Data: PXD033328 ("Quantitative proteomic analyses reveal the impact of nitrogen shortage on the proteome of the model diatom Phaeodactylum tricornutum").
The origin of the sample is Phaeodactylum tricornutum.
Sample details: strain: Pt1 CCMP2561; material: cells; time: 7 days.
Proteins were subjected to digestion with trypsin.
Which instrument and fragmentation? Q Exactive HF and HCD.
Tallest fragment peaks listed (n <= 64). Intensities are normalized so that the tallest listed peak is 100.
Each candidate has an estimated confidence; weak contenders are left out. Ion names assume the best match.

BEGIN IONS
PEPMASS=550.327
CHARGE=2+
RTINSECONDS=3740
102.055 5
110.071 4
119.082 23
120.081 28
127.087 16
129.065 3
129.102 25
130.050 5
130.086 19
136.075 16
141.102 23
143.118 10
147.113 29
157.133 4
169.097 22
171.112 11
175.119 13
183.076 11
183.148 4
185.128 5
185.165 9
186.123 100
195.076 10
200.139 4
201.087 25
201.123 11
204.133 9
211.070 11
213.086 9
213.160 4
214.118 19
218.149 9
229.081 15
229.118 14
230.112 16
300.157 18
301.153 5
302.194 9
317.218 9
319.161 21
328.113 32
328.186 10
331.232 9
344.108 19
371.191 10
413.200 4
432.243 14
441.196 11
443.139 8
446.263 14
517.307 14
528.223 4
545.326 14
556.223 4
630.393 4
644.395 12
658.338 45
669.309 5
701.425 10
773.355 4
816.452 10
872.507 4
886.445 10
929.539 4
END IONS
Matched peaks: [(517.307, "y5"), (446.263, "y4"), (175.119, "y1"), (171.112, "b2"), (701.425, "y7"), (816.452, "y8"), (143.118, "a2"), (630.393, "y6"), (929.539, "y9")]
ID: VALDAIALASR (prob. 0.90)
Chemical formula: C48H86N14O15
Monoisotopic mass: 1098.6397 Da
Backbone bonds with an ion: 7 of 10
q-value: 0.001
Source protein: Carbamoyltransferase (PTTT1_LOCUS5566, A0A8J9X0U9)
Measured neutral mass: 1098.639 Da
Residues whose order the peaks leave open: V1-A2, L8-S10